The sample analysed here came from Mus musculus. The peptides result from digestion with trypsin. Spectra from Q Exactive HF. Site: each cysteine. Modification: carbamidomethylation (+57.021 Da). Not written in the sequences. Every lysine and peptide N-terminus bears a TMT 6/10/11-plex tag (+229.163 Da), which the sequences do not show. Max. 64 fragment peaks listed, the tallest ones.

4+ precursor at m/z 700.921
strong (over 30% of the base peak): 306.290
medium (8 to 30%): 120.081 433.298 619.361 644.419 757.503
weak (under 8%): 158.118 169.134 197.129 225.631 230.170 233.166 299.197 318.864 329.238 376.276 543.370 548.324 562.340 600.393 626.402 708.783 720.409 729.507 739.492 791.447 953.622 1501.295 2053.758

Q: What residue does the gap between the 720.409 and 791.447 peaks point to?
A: Between the peaks lies a gap of 71.038, matching alanine (A), for which the residue mass is 71.037.

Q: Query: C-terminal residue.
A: Lysine (K)

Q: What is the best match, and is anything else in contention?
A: VTLTLPVLNAAQSIIFVATGEGK
Confidence: 99%

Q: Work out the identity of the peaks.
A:
120.081	immonium F
230.170	intact tag
329.238	b1
376.276	y1
433.298	y2
543.370	b3
562.340	y3
619.361	y4
626.402	b4-18
644.419	b4
720.409	y5
729.507	a5
739.492	b5-18
757.503	b5
791.447	y6
953.622	b7